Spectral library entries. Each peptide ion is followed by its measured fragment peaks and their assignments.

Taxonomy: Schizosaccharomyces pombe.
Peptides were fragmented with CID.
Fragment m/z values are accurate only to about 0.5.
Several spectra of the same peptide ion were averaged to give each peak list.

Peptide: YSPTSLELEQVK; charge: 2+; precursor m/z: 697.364
251.2 23 b2
357.3 60 y3-17
374.4 31 y3
381.2 24
503.5 57
554.3 33
563.4 92 y10-18^2
569.1 27
572.3 999 y10^2
573.6 111
616.1 78
631.4 61 b6-18
634.4 23
636.1 29
644.2 72
646.2 29
649.4 35 b6
652.5 35
656.2 27
657.1 28
659.9 47
660.9 209
661.9 249
666.3 43
669.9 43
670.5 73
672.4 41
673.7 37
674.8 31
675.7 120
676.8 30
679.3 230
680.1 75
682.2 30
683.5 66
685.4 46
686.5 24
687.6 173
688.4 247 prec-18^2
689.2 33
727.5 30 y6-18
728.4 34 y6-17
733.6 32
739.7 33
745.4 121 y6
778.2 33
822.1 27
843.5 32
857.3 27
858.5 79 y7
873.2 42
891.4 28 b8
900.5 26
901.7 29
945.0 75
945.7 42
1007.5 40
1037.5 139
1143.4 107 y10
1144.7 27
1148.6 31 b10
1150.6 63
1160.6 32
1247.5 37 b11
Certainty: secure

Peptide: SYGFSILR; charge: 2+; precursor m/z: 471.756
136.0 10
160.1 11
175.1 19
178.1 13
223.1 326 a2
251.1 170 b2
288.3 24 y2
308.2 35 b3
337.8 11
401.3 35 y3
427.3 45 a4
428.4 16
435.9 31
436.9 25
440.6 23
443.3 10
444.6 14
445.8 13
448.8 14
450.0 24
451.1 14
451.4 10
453.2 64
454.2 44
455.2 85 b4
456.2 41
457.3 20
459.4 38
460.8 10
462.6 215 prec-18^2
463.3 32
465.1 29
466.0 25
488.3 188 y4
524.3 11
534.7 11
535.5 11
542.3 17
573.3 51
582.3 47
593.4 33
614.4 45
635.4 62 y5
636.4 12 y5 isotope
637.4 10
649.2 16
655.5 15
674.3 17
692.4 999 y6
693.4 74 y6 isotope
750.5 15
768.3 11
Certainty: secure

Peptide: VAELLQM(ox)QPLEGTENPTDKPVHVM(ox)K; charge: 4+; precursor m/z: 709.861
413.2 92 b4
427.7 100
514.0 67
526.3 163 b5
570.2 76
607.2 69
626.4 89
630.9 96
636.8 357 y17^3
641.3 79 y11^2
654.6 86
655.7 67
663.0 188
666.2 90
667.5 226
668.9 68
673.7 314
674.6 198
679.4 204
680.2 131
682.9 76
685.5 95
688.2 111
691.6 139
692.4 105
694.4 78
697.6 88
700.4 204
701.0 171
728.7 307 y19^3
743.9 74
756.5 85 y13^2
759.6 100
765.3 698
766.2 145
771.4 999 y20^3
776.1 93
784.8 530 y14^2
785.6 245
797.3 105
802.7 83
809.0 996 y21^3
840.6 251
841.5 105
846.7 683 y22^3
847.8 179
849.6 442 y15^2
850.5 198
851.6 68
875.4 113
877.5 107
883.6 219
889.6 305 y23^3
890.2 123
913.4 102 y24^3
929.4 212 b8
930.4 77 b8 isotope
945.7 104
954.7 512 y17^2
955.6 216
958.6 238
959.5 164
1018.7 74 y18^2
1092.3 101 y19^2
Certainty: secure

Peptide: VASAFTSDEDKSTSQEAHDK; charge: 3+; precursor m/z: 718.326
311.2 30 b4-18
448.2 27
458.0 46
470.3 33 y4
476.0 30
547.3 29
565.9 30 y10^2
571.3 45
599.3 26 y5
609.2 46
623.3 35 y11^2
636.3 39
646.0 27
649.8 73
653.0 27
655.9 525
657.2 32
661.8 654
663.0 26
664.1 32
679.4 60
679.7 26
682.4 30
685.2 64
685.9 130
687.9 74 y12^2
688.5 34
698.0 28
699.3 72
700.4 142
701.3 51
706.5 303
708.2 48
709.1 47
745.2 48
746.2 42
789.0 200 y14^2
790.0 50
814.3 42 y7
831.1 37
839.6 534 y15^2
840.7 172
904.1 46
904.8 30
912.9 618 y16^2
913.6 323
915.4 28 y8
939.4 39
946.4 38
948.6 346 y17^2
949.4 83
974.2 29
983.0 143 y18-18^2
983.8 36
991.9 999 y18^2
992.6 764
994.5 31
995.5 26
1002.3 28 y9
1003.7 40
1004.2 55
1006.3 32
1027.6 152 y19^2
1028.5 85
Certainty: secure

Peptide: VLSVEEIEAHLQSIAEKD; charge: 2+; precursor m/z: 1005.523
462.4 313 y4
511.2 213
540.2 280
575.3 143 y5
634.5 212
650.2 250
662.5 395 y6
669.3 222
709.4 227
773.5 175
779.4 156
790.4 154 y7
797.4 237
798.1 182
839.7 171
850.6 151
856.2 141 y15^2
882.4 210
885.6 150
899.6 519 b8 or y16^2
903.7 518 y8
904.5 209
907.3 222
929.5 255
949.1 202
953.2 466
961.5 385
962.4 166
970.3 710 b9
1040.6 480 y9
1041.5 339 y9 isotope
1078.1 176
1107.4 699 b10
1108.6 261 b10 isotope
1111.5 698 y10
1112.6 200 y10 isotope
1202.8 198
1205.4 473
1220.6 655 b11
1221.7 478 b11 isotope
1222.6 222
1240.6 532 y11
1241.6 244 y11 isotope
1292.9 145
1348.5 680 b12
1349.6 419 b12 isotope
1354.3 389
1384.9 187
1407.9 166
1417.6 149 b13-18
1435.5 299 b13
1436.5 315 b13 isotope
1484.2 215
1530.8 999 b14-18
1531.7 437 b14-18 isotope
1532.6 242
1548.6 355 b14
1549.6 354 b14 isotope
1550.7 266
1611.8 163 y14
1619.6 341 b15
1620.7 213 b15 isotope
1748.9 468 b16
1750.2 371
Certainty: secure